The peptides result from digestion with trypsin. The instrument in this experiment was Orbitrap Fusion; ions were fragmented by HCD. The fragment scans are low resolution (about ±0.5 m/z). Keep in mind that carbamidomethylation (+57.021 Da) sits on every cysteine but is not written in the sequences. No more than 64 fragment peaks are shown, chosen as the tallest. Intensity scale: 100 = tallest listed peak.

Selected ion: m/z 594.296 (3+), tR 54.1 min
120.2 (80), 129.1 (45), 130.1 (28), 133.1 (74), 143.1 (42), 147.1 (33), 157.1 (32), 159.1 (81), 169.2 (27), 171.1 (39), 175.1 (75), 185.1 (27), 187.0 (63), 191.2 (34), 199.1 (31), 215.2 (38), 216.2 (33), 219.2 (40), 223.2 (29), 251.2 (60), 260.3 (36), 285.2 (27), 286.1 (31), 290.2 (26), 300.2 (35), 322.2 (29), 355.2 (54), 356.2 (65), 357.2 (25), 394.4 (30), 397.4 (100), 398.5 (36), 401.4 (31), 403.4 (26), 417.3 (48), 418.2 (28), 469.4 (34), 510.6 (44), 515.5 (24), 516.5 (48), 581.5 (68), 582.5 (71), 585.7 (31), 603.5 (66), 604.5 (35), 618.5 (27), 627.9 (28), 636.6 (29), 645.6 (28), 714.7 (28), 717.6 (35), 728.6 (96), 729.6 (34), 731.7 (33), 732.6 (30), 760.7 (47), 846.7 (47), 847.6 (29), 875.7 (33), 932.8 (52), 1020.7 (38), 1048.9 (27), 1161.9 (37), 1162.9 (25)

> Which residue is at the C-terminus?
Residue: lysine (K).

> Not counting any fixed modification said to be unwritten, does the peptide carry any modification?
No.

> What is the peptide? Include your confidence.
1. VSMSSQNDGFFAIHLK [very strong, 99%]

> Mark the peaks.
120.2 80 imm F
129.1 45 none
130.1 28 none
133.1 74 none
143.1 42 none
147.1 33 y1
157.1 32 none
159.1 81 none
169.2 27 b2-18
171.1 39 none
175.1 75 none
185.1 27 none
187.0 63 none
191.2 34 none
199.1 31 none
215.2 38 none
216.2 33 none
219.2 40 none
223.2 29 none
251.2 60 none
260.3 36 y2
285.2 27 none
286.1 31 none
290.2 26 a3
300.2 35 none
322.2 29 none
355.2 54 none
356.2 65 none
357.2 25 none
394.4 30 none
397.4 100 y3
398.5 36 y3+i
401.4 31 none
403.4 26 none
417.3 48 none
418.2 28 none
469.4 34 none
510.6 44 y4
515.5 24 y9-18(2+)
516.5 48 none
581.5 68 y5
582.5 71 none
585.7 31 none
603.5 66 none
604.5 35 none
618.5 27 none
627.9 28 none
636.6 29 b12(2+) or y11-18(2+)
645.6 28 y11(2+)
714.7 28 none
717.6 35 none
728.6 96 y6
729.6 34 y6+i
731.7 33 none
732.6 30 none
760.7 47 none
846.7 47 none
847.6 29 none
875.7 33 y7
932.8 52 y8
1020.7 38 none
1048.9 27 none
1161.9 37 y10
1162.9 25 y10+i

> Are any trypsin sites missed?
No missed sites.

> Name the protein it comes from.
Unconventional myosin-Ib (MYO1B, A0A8D0SUA8), residues 1037 to 1052 (not unique: other genes encoding it, 7).

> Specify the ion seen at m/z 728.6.
The ion at m/z 728.6 is y6, corresponding to the last 6 residues (FAIHLK), charge 1+.

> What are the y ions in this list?
y1, y2, y3, y4, y5, y6, y7, y8, y10 and y11.